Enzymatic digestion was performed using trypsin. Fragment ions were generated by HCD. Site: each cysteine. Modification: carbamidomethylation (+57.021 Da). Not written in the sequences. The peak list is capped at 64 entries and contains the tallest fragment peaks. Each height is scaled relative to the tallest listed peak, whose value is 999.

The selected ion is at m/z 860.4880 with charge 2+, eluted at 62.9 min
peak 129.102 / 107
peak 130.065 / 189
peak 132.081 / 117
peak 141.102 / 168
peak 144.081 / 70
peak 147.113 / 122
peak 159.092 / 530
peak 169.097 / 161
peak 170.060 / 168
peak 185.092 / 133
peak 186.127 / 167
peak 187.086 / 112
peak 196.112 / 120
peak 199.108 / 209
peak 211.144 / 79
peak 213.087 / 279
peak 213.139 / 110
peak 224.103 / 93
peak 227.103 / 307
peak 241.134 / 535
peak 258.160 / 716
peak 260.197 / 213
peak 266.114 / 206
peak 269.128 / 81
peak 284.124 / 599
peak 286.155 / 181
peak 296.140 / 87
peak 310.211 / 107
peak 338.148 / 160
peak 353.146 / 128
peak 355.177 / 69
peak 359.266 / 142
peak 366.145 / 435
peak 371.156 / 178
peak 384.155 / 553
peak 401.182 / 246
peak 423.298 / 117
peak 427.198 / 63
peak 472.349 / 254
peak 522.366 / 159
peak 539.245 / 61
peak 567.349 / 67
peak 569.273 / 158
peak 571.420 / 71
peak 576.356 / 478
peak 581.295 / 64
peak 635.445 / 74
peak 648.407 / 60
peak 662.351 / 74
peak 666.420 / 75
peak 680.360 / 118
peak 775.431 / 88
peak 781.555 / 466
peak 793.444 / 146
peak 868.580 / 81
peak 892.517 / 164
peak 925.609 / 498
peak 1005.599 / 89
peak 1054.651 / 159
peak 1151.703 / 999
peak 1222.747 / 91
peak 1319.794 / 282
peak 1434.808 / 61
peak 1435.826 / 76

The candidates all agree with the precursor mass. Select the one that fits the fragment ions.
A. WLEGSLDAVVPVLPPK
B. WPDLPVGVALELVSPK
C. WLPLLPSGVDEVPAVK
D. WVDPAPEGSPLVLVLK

D
Matching the b and y ions to the spectrum gives 1 for A, 1 for B, 1 for C and 17 for D.

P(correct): 0.99
Peak labels: 129.102 y1-H2O+ | 141.102 internal PA-CO | 147.113 y1+ | 159.092 imm W | 169.097 internal PA | 185.092 internal SP | 199.108 internal PE-CO | 211.144 internal PL | 213.087 internal DP | 227.103 internal PE | 258.160 a2+ | 260.197 y2+ | 284.124 internal DPA | 286.155 b2+ | 310.211 internal PLV | 359.266 y3+ | 371.156 internal PEGS | 401.182 b3+ | 423.298 internal PLVL | 472.349 y4+ | 522.366 internal PLVLV | 539.245 internal PAPEGS | 567.349 y11-H2O++ | 569.273 b5+ | 571.420 y5+ | 576.356 y11++ | 581.295 internal PEGSPL | 635.445 internal PLVLVL | 781.555 y7+ | 868.580 y8+ | 925.609 y9+ | 1054.651 y10+ | 1151.703 y11+ | 1222.747 y12+ | 1319.794 y13+ | 1434.808 y14+